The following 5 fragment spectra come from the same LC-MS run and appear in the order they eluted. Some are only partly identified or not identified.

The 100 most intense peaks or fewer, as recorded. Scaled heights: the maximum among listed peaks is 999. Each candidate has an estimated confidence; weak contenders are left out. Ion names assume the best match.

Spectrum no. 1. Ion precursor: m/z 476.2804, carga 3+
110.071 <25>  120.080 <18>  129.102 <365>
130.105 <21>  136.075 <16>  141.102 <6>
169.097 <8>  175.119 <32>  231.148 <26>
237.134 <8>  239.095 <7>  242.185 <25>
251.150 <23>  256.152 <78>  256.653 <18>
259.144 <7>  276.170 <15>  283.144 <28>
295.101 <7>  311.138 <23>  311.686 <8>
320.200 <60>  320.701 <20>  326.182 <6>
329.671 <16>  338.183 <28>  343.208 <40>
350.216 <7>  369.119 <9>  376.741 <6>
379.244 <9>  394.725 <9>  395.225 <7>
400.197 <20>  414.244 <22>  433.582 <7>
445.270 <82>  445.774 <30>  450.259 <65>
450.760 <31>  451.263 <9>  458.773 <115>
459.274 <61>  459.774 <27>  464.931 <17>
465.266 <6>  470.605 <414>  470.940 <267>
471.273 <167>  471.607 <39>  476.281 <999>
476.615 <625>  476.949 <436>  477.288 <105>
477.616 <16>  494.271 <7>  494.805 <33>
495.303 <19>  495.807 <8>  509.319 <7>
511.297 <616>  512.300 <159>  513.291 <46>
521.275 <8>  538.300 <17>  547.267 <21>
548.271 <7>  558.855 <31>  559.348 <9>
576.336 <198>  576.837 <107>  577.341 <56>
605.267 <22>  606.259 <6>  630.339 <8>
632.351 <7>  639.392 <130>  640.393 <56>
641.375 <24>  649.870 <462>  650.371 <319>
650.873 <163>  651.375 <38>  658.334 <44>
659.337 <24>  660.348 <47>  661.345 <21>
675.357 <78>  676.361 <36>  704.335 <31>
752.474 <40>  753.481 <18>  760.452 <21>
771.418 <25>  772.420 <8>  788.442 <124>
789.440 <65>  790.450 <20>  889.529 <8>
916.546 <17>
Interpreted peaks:
110.071 → Imm-H
120.080 → Imm-F
136.075 → Imm-Y
141.102 → internal PA-CO
169.097 → internal PA
175.119 → y(1)
237.134 → internal VH
242.185 → internal IK
251.150 → internal HI
256.152 → y(5)²⁺
256.653 → y(5)²⁺ M+1
259.144 → b(2)-NH3
276.170 → b(2)
283.144 → internal FY-CO
311.138 → internal FY
311.686 → y(6)-NH3²⁺
320.200 → y(6)²⁺
320.701 → y(6)²⁺ M+1
326.182 → y(3)-NH3
329.671 → b(5)-NH3²⁺
338.183 → b(5)²⁺
343.208 → y(3)
350.216 → internal VHI
376.741 → y(7)²⁺
379.244 → internal HIK
394.725 → b(6)²⁺
395.225 → b(6)²⁺ M+1
400.197 → internal YVH
414.244 → y(4)
433.582 → y(11)³⁺
445.270 → y(8)²⁺
445.774 → y(8)²⁺ M+1
450.259 → b(7)-NH3²⁺
450.760 → b(7)-NH3²⁺ M+1
451.263 → b(7)-NH3²⁺ M+2
458.773 → b(7)²⁺
459.274 → b(7)²⁺ M+1
459.774 → b(7)²⁺ M+2
470.605 → p-NH3³⁺
470.940 → p-NH3³⁺ M+1
471.273 → p-NH3³⁺ M+2
471.607 → p-NH3³⁺ M+3
476.281 → p³⁺
476.615 → p³⁺ M+1
476.949 → p³⁺ M+2
477.288 → p³⁺ M+3
494.271 → y(5)-NH3
494.805 → y(9)²⁺
495.303 → y(9)²⁺ M+1
495.807 → y(9)²⁺ M+2
511.297 → y(5)
512.300 → y(5) M+1
521.275 → b(4)-NH3
538.300 → b(4)
547.267 → internal FYVH
548.271 → internal FYVH M+1
576.336 → y(10)²⁺
576.837 → y(10)²⁺ M+1
577.341 → y(10)²⁺ M+2
639.392 → y(6)
640.393 → y(6) M+1
649.870 → y(11)²⁺
650.371 → y(11)²⁺ M+1
650.873 → y(11)²⁺ M+2
651.375 → y(11)²⁺ M+3
658.334 → b(5)-NH3
659.337 → b(5)-NH3 M+1
675.357 → b(5)
676.361 → b(5) M+1
752.474 → y(7)
753.481 → y(7) M+1
760.452 → a(6)
771.418 → b(6)-NH3
772.420 → b(6)-NH3 M+1
788.442 → b(6)
789.440 → b(6) M+1
790.450 → b(6) M+2
889.529 → y(8)
Sequences that fit:
1. KFYVHIKPAPAR [firm]
Monoisotopic mass: 1425.8245 Da; Organism: Homo sapiens; Precursor neutral mass: 1425.819 Da; Order not fixed by the main ion series: P10-A11

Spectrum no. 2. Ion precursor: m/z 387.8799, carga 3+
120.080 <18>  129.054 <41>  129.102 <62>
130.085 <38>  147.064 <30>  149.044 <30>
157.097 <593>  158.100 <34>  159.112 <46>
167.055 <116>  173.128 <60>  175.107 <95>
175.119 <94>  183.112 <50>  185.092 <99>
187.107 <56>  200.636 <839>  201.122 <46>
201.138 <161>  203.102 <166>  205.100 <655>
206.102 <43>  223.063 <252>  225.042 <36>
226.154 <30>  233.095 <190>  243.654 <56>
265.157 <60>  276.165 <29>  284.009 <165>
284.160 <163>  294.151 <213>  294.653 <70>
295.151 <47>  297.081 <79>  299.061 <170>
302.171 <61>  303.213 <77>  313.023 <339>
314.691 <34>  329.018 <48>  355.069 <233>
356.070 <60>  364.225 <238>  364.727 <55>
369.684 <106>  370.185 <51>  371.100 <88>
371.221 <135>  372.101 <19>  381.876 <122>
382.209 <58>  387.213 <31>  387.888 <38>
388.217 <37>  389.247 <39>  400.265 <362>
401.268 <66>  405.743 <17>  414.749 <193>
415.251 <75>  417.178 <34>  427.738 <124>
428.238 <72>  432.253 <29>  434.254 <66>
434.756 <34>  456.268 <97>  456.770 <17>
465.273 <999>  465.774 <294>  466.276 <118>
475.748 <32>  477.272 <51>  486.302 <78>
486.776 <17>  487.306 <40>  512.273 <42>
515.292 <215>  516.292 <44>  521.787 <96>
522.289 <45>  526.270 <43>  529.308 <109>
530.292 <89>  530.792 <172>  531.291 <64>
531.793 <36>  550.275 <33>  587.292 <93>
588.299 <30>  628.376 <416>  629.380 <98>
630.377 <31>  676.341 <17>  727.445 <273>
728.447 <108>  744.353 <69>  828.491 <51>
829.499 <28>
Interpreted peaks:
173.128 → internal TV-CO
175.107 → internal TT-CO
175.119 → y(1)
183.112 → internal TV-H2O
185.092 → internal TT-H2O
200.636 → y(3)²⁺
201.122 → internal TV
201.138 → y(3)²⁺ M+1
203.102 → internal TT
205.100 → a(2)
206.102 → a(2) M+1
226.154 → internal PK
233.095 → b(2)
284.160 → internal TTV-H2O
302.171 → internal TTV
303.213 → y(2)
314.691 → y(5)²⁺
364.225 → y(6)²⁺
364.727 → y(6)²⁺ M+1
381.876 → p-H2O³⁺
382.209 → p-H2O³⁺ M+1
400.265 → y(3)
401.268 → y(3) M+1
405.743 → y(7)-H2O²⁺
414.749 → y(7)²⁺
415.251 → internal TTVL
417.178 → b(4)-H2O
456.268 → y(8)-H2O²⁺
456.770 → y(8)-H2O²⁺ M+1
465.273 → y(8)²⁺
465.774 → y(8)²⁺ M+1
466.276 → y(8)²⁺ M+2
515.292 → y(4)
516.292 → y(4) M+1
521.787 → y(9)-H2O²⁺
522.289 → y(9)-H2O²⁺ M+1
530.792 → y(9)²⁺
531.291 → y(9)²⁺ M+1
531.793 → y(9)²⁺ M+2
628.376 → y(5)
629.380 → y(5) M+1
727.445 → y(6)
728.447 → y(6) M+1
744.353 → b(7)-H2O
828.491 → y(7)
829.499 → y(7) M+1
Sequences that fit:
1. TMTTVLDPKR [firm]
Monoisotopic mass: 1160.6223 Da; Organism: Homo sapiens; Precursor neutral mass: 1160.618 Da; Order not fixed by the main ion series: none

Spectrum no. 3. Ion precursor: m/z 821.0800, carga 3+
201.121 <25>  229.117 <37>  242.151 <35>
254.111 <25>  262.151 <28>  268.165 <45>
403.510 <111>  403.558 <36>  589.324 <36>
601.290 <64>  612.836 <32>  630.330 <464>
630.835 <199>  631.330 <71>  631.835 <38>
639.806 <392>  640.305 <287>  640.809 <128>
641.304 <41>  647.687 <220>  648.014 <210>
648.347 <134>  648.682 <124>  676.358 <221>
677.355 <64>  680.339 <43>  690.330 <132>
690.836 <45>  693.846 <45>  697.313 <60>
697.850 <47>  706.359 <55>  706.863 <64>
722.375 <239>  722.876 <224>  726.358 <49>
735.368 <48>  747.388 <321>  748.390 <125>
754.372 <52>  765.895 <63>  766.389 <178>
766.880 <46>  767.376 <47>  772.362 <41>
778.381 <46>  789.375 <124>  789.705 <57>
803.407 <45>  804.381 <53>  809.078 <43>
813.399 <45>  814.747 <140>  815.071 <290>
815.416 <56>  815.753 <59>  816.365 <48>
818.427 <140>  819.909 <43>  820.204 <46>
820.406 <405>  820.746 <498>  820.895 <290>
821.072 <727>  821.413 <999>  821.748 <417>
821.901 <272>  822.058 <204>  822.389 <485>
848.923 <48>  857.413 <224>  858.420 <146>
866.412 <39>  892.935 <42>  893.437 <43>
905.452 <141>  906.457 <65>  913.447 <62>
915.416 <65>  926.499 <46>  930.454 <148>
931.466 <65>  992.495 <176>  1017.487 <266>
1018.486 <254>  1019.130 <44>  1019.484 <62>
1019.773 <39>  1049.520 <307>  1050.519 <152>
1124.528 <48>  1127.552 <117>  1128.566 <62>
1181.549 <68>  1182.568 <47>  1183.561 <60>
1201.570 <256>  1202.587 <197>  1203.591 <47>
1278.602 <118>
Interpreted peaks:
201.121 → internal LS
229.117 → internal DL
268.165 → internal PLG
589.324 → y(5)
601.290 → b(12)²⁺
630.330 → y(13)²⁺
630.835 → y(13)²⁺ M+1
676.358 → y(6)
677.355 → y(6) M+1
697.850 → b(14)-NH3²⁺
706.359 → b(14)²⁺
706.863 → b(14)²⁺ M+1
722.375 → y(15)²⁺
722.876 → y(15)²⁺ M+1
726.358 → b(15)-NH3²⁺
747.388 → y(7)
748.390 → y(7) M+1
765.895 → y(16)²⁺
778.381 → b(16)²⁺
813.399 → b(17)-NH3²⁺
814.747 → p-H2O³⁺
815.071 → p-NH3³⁺
818.427 → y(8)
820.746 → p³⁺
857.413 → b(18)²⁺
892.935 → b(19)²⁺
893.437 → b(19)²⁺ M+1
905.452 → y(9)
906.457 → y(9) M+1
913.447 → b(9)-NH3
930.454 → b(9)
992.495 → y(10)
1017.487 → b(10)
1018.486 → b(10) M+1
1019.484 → b(10) M+2
1049.520 → y(11)
1050.519 → y(11) M+1
1183.561 → b(12)-H2O
1201.570 → b(12)
Sequences that fit:
1. SNGDLSRSLSPSPLGSSAASTALER as its M+1 isotope [good]
Monoisotopic mass: 2459.2252 Da; Organism: Homo sapiens; Precursor neutral mass: 2460.218 Da (M+1 peak); Order not fixed by the main ion series: S1-L9, P11-S12, P13-L14, T21-R25

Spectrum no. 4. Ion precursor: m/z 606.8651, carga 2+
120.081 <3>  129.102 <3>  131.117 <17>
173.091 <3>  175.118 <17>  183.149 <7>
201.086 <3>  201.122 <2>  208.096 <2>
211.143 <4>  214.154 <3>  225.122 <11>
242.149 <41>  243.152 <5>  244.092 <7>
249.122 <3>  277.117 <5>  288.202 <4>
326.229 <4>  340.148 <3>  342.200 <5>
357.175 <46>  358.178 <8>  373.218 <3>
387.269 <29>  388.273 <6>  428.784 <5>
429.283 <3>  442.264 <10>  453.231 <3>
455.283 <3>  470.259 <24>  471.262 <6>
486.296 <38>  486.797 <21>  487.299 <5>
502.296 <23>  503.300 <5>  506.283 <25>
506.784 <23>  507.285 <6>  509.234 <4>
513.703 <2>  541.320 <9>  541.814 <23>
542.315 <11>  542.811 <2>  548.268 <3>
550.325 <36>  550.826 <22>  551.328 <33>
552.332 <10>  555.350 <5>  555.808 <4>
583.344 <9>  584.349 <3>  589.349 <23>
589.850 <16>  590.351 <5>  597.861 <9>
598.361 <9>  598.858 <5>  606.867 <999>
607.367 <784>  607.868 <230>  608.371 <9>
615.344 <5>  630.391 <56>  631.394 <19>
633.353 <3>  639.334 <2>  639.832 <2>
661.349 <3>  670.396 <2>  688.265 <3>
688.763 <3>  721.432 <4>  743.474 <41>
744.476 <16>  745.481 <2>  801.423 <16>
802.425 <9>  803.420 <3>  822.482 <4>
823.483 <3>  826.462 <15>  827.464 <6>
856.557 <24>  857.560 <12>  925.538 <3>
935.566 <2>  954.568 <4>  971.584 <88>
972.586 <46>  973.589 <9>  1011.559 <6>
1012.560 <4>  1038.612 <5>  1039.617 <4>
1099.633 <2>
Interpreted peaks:
175.118 → y(1)
214.154 → a(2)
225.122 → b(2)-NH3
242.149 → b(2)
243.152 → b(2) M+1
244.092 → internal QD
288.202 → y(2)
340.148 → b(3)-NH3
342.200 → internal DLI
357.175 → b(3)
358.178 → b(3) M+1
387.269 → y(3)
388.273 → y(3) M+1
428.784 → y(7)²⁺
429.283 → y(7)²⁺ M+1
442.264 → a(4)
453.231 → b(4)-NH3
470.259 → b(4)
471.262 → b(4) M+1
486.296 → y(8)²⁺
486.797 → y(8)²⁺ M+1
487.299 → y(8)²⁺ M+2
502.296 → y(4)
503.300 → y(4) M+1
541.320 → y(9)-H2O²⁺
541.814 → y(9)-NH3²⁺
542.315 → y(9)-NH3²⁺ M+1
550.325 → y(9)²⁺
550.826 → y(9)²⁺ M+1
555.350 → a(5)
583.344 → b(5)
584.349 → b(5) M+1
597.861 → p-H2O²⁺
598.361 → p-H2O²⁺ M+1
598.858 → p-H2O²⁺ M+2
606.867 → p²⁺
607.367 → p²⁺ M+1
607.868 → p²⁺ M+2
608.371 → p²⁺ M+3
630.391 → y(5)
631.394 → y(5) M+1
743.474 → y(6)
744.476 → y(6) M+1
745.481 → y(6) M+2
826.462 → b(7)
827.464 → b(7) M+1
856.557 → y(7)
857.560 → y(7) M+1
925.538 → b(8)
971.584 → y(8)
972.586 → y(8) M+1
973.589 → y(8) M+2
1038.612 → b(9)
1039.617 → b(9) M+1
1099.633 → y(9)
Sequences that fit:
1. LQDLIKDVLR [firm]
Monoisotopic mass: 1211.7238 Da; Organism: Homo sapiens; Precursor neutral mass: 1211.716 Da; Order not fixed by the main ion series: none
Probable co-eluting peptide: AEPIWELPTR (2+, m/z 606.32): b(2) 201.086, y(3) 373.218, y(5) 615.344, y(6) 801.423, y(8) 1011.559

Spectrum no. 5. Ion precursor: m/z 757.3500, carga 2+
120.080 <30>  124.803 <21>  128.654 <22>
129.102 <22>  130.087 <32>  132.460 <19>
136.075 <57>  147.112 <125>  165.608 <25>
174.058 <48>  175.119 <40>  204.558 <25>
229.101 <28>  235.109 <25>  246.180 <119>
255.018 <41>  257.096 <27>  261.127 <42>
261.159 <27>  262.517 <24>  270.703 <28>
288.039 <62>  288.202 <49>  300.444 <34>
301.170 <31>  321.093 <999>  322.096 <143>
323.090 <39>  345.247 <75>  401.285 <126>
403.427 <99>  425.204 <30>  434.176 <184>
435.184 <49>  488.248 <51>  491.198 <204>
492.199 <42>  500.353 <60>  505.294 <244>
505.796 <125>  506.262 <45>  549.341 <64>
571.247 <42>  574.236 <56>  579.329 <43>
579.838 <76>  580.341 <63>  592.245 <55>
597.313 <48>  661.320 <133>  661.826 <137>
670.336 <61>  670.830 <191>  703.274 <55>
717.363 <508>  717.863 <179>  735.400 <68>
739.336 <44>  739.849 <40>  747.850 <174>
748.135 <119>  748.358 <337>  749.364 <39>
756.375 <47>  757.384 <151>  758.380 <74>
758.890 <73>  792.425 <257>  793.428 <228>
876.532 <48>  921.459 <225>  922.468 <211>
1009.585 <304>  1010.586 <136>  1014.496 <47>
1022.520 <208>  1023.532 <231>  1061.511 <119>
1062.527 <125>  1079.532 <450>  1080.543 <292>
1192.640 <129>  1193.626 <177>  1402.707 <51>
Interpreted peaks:
120.080 → Imm-F
129.102 → y(1)-H2O
130.087 → y(1)-NH3
147.112 → y(1)
246.180 → y(2)
345.247 → y(3)
549.341 → y(5)
661.320 → y(13)-H2O²⁺
661.826 → y(13)-NH3²⁺
670.336 → y(13)²⁺
735.400 → y(7)
748.358 → p-H2O²⁺
792.425 → y(8)
793.428 → y(8) M+1
921.459 → y(9)
922.468 → y(9) M+1
1022.520 → y(10)
1061.511 → y(11)-H2O
1062.527 → y(11)-NH3
1079.532 → y(11)
1080.543 → y(11) M+1
1192.640 → y(12)
Sequences that fit:
1. [Carbamyl]-MM[Oxidation]LGTEGGEGFVVK [fair]
2. [Carbamyl]-M[Oxidation]MLGTEGGEGFVVK [speculative]
The doubt is over which residue is modified.
Organism: Homo sapiens; Precursor neutral mass: 1512.685 Da

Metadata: The sample was obtained from Homo sapiens. The sample was digested using trypsin. Peptides were fragmented with HCD.